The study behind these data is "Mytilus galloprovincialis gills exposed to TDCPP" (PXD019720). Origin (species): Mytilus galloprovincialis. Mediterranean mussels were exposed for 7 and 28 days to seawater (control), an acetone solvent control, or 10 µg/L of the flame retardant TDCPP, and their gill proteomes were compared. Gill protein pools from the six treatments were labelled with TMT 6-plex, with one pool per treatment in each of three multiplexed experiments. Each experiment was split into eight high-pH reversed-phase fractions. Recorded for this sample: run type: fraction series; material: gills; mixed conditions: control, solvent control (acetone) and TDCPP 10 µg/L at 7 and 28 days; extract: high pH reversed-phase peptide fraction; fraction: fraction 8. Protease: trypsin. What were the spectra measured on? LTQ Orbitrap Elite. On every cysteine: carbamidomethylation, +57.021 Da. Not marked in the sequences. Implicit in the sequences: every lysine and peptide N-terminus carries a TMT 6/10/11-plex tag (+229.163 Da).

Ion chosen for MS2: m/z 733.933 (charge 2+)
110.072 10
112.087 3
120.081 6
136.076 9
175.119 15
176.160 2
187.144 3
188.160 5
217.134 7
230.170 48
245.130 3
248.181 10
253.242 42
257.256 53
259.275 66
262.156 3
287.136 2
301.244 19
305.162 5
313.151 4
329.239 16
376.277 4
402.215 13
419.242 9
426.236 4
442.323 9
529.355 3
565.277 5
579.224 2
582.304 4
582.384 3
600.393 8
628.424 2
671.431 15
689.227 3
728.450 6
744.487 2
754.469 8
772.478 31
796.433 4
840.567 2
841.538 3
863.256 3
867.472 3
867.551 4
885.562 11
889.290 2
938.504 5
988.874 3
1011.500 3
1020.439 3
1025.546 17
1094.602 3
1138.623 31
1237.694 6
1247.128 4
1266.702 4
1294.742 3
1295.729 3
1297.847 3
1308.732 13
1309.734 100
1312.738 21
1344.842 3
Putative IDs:
- VISAATLYPFR, near certain, 99%
Modifications: only the fixed ones
Formula: C67[13C]4H112N15[15N]O17
Cleavages seen: 9 of 10
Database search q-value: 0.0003
Observed mass: 1465.851 Da
Annotated peaks: 175.119 y1, 419.242 y3, 582.304 y4, 796.433 y6, 867.472 y7, 938.504 y8, 1025.546 y9, 1138.623 y10, 329.239 b1, 442.323 b2, 529.355 b3, 600.393 b4, 671.431 b5, 772.478 b6, 885.562 b7, 305.162 y2-NH3, 402.215 y3-NH3, 565.277 y4-NH3, 582.384 b4-H2O, 754.469 b6-H2O, 867.551 b7-H2O, 301.244 a1, 744.487 a6, 112.087 Imm-R-NH3, 120.081 Imm-F, 136.076 Imm-Y, 230.170 whole tag